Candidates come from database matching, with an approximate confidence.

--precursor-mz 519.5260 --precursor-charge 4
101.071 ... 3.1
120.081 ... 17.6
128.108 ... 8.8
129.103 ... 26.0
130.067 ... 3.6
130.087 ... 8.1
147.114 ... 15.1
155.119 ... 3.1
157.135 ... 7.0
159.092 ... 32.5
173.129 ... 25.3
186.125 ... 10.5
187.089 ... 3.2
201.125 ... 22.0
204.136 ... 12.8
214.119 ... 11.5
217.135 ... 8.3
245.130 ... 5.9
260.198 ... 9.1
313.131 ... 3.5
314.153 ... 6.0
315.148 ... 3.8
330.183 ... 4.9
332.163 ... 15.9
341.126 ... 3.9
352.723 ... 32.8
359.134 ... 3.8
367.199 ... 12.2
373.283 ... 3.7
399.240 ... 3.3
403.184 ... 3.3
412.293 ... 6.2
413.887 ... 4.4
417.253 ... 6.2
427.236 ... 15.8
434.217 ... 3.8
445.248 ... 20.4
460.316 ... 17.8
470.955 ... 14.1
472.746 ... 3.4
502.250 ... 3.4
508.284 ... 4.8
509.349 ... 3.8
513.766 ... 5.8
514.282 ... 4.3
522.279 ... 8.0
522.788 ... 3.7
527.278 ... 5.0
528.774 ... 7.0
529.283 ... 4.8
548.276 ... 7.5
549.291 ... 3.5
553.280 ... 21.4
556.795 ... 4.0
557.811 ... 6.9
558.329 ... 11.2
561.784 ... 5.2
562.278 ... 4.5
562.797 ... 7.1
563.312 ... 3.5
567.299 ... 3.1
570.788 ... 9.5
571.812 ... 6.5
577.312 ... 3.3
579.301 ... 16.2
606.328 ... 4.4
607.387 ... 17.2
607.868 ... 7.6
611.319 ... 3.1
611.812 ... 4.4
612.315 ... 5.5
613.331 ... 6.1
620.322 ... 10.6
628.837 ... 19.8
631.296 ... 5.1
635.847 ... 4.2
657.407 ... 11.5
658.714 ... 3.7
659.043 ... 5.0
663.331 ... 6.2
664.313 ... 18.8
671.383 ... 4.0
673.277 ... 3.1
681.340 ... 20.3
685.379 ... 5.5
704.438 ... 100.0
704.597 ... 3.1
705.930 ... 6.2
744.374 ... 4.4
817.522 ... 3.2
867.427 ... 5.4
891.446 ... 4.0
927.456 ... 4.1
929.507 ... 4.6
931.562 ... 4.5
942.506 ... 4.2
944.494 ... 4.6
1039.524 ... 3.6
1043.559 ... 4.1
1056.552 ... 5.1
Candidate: ALKVPLNEDGFFLEAHM[Oxidation]K, highly likely
Modified residues: oxidation on M17; Formula: C95H147N23O27S; Precursor mass error: +9.2 ppm; Share of listed intensity explained: 12%; Bonds covered: 8 of 17; Source protein: Dihydroprymidine dehydrogenase domain II, 4Fe-4S cluster (DEACI_4127, A0A8S0WRH5); Organism: Acididesulfobacillus acetoxydans; Residues the ladder does not order: A1-V4, L6-D9, G10-F11, A15-M17
Fragment ions:
120.081: Imm-F
129.103: y1-H2O
130.087: y1-NH3
147.114: y1
157.135: a2
412.293: b4
502.250: y4
509.349: b5
548.276: y9²⁺
631.296: y5
744.374: y6
891.446: y7
Probably mixed in: VTGDKSNKVNVNIPFSLIK (4+), giving b2 201.125, y2 260.198, y3 373.283, y4 460.316, y5 607.387, y6 704.438, y7 817.522, b9 929.507, b10 1043.559

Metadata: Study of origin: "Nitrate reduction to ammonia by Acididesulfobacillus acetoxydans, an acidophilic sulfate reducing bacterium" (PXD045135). Sample: Acididesulfobacillus acetoxydans. Experimental condition: strain: DSM 29876; material: cells; medium: anoxic basal medium with glycerol and yeast extract; time: mid-exponential phase; treatment: sulfate as electron acceptor (20 mM sulfate). Enzyme used for proteolysis: trypsin. Fragmentation was carried out by HCD, with Orbitrap Exploris 480 as the instrument.